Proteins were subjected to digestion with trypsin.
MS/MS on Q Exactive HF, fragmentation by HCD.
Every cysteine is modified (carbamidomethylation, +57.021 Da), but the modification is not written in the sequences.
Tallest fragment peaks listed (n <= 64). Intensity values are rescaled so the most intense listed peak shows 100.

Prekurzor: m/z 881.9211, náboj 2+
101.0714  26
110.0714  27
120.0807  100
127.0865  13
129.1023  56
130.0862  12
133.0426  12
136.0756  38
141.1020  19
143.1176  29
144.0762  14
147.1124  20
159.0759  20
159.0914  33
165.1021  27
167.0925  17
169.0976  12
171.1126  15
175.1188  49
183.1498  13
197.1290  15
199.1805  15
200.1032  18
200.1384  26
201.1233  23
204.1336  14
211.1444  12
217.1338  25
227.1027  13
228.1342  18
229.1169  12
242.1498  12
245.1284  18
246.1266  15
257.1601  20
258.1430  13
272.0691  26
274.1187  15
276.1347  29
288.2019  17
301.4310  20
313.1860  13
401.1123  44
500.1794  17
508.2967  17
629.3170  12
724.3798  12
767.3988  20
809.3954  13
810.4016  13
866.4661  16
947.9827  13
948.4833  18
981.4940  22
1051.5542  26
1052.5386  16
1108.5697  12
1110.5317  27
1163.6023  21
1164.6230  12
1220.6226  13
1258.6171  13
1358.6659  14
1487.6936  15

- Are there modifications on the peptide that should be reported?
  No modification to report.

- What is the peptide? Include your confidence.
  FQETFEDVFSASSLR
ID confidence: 99%
Alternatives: none

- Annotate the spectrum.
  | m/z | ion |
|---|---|
| 120.08 | imm F |
| 175.12 | y1 |
| 276.13 | b2 |
| 1110.53 | y10 |
| 101.07 | imm Q |
| 981.49 | y9 |
| 767.40 | y7 |
| 288.20 | y2 |
| 866.47 | y8 |
| 1487.69 | y13 |
| 1358.67 | y12 |
| 629.32 | y11++ |

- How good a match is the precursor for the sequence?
  The calculated m/z is 881.9178, so the error is +3.8 ppm.

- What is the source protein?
  Tartrate-resistant acid phosphatase type 5 (ACP5, F6WFF6), residues 86 to 100.

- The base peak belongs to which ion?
  m/z 120.0807 is identified as imm F, representing the immonium ion of phenylalanine.

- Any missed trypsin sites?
  There are none.